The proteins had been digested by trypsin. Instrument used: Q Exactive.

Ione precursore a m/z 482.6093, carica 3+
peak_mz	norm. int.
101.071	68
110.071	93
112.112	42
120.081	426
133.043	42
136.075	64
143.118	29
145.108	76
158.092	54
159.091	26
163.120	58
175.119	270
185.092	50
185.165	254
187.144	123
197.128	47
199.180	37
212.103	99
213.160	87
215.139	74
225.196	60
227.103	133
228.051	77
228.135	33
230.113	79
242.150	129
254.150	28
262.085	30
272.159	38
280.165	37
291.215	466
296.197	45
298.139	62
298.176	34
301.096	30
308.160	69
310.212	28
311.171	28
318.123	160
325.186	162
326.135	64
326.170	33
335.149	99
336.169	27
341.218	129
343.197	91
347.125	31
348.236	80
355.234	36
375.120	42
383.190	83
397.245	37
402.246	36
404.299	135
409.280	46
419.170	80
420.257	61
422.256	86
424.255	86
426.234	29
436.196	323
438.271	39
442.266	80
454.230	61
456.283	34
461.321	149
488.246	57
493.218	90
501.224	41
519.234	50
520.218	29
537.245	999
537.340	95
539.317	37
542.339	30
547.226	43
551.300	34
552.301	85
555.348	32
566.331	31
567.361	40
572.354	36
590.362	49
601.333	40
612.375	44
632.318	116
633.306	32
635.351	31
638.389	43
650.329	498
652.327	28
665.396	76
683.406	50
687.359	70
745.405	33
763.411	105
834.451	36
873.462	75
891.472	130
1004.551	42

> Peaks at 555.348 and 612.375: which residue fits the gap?
The match is glycine (G): gap 57.027, residue mass 57.021.

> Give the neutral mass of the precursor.
In daltons, 1444.806, from (m/z − 1.00728) × 3.

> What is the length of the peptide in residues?
It contains 13 residues.

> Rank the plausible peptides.
VLQTLGALLTTC(cam)R
Confidence: 99%

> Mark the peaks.
101.071: imm(Q) | 133.043: imm(C(cam)) | 158.092: y1-NH3 | 175.119: y1 | 185.165: a2 | 187.144: internal TL-CO | 197.128: internal TL-H2O | 212.103: internal QT-H2O | 213.160: b2 | 215.139: internal TL | 230.113: internal QT | 242.150: internal LQ | 254.150: internal TLG-H2O | 262.085: internal TC(cam) | 272.159: internal TLG | 318.123: y2-NH3 | 325.186: internal LQT-H2O | 335.149: y2 | 341.218: b3 | 343.197: internal LQT | 355.234: internal LGAL | 419.170: y3-NH3 | 424.255: b4-H2O | 436.196: y3 | 442.266: b4 | 456.283: internal LQTL | 519.234: y4-H2O | 520.218: y4-NH3 | 537.245: y4 | 537.340: b5-H2O | 555.348: b5 | 612.375: b6 | 632.318: y5-H2O | 633.306: y5-NH3 | 650.329: y5 | 665.396: b7-H2O | 683.406: b7 | 745.405: y6-H2O | 763.411: y6 | 834.451: y7 | 873.462: y8-H2O | 891.472: y8 | 1004.551: y9

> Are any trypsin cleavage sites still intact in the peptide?
It has none.